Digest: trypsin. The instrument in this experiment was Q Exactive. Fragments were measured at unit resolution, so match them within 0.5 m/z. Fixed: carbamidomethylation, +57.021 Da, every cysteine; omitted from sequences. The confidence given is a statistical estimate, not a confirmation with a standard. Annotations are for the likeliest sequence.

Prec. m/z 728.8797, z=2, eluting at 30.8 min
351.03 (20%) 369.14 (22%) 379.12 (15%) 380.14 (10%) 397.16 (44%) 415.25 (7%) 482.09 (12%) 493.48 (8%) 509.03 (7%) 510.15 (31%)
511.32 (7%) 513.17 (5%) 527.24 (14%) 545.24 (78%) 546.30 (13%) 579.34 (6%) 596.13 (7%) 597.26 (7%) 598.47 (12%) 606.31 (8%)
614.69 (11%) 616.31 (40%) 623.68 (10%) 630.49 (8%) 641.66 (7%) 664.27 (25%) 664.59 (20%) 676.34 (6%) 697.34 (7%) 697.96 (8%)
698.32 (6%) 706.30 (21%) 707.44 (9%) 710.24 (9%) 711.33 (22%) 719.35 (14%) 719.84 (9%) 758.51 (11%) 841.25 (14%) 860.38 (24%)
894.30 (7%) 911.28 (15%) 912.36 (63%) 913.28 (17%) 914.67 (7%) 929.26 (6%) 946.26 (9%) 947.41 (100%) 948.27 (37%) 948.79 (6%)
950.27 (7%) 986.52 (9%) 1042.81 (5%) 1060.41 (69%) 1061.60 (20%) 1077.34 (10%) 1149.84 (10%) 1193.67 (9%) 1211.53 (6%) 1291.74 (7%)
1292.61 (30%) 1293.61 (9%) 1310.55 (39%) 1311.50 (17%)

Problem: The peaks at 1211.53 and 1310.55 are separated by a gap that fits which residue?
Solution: Observed 99.02, residue mass 99.07, matched to valine (V).

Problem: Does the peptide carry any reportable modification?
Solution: Yes, report cyclisation to pyroglutamate on the N-terminus.

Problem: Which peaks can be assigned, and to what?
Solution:
  369.14 a4
  379.12 b4-H2O
  397.16 b4
  510.15 b5
  511.32 b5 13C
  527.24 y5-H2O
  545.24 y5
  546.30 y5 13C
  579.34 b6-H2O
  597.26 b6
  616.31 y6
  623.68 y12++
  719.84 precursor-H2O++
  841.25 b8
  860.38 y8
  894.30 b9-H2O
  912.36 b9
  913.28 b9 13C
  929.26 y9-H2O
  947.41 y9
  948.27 y9 13C
  1060.41 y10
  1061.60 y10 13C
  1211.53 b12
  1292.61 b13-H2O
  1293.61 b13-H2O 13C
  1310.55 b13
  1311.50 b13 13C

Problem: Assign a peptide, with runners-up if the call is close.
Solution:
#1 [Gln->pyro-Glu]-QVSVISDEAPTTVK (very high)